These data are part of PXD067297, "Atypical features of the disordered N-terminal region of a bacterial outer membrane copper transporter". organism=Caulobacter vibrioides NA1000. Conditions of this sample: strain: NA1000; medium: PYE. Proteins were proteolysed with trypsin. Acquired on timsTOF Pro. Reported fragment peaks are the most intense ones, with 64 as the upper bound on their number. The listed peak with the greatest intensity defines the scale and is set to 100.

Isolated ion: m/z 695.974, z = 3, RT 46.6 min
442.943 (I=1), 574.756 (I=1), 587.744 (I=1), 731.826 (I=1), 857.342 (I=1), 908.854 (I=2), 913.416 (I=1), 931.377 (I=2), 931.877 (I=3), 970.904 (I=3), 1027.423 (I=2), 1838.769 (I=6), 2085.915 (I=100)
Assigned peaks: none made
Interpretation: no confident match
Neutral mass: 2084.900 Da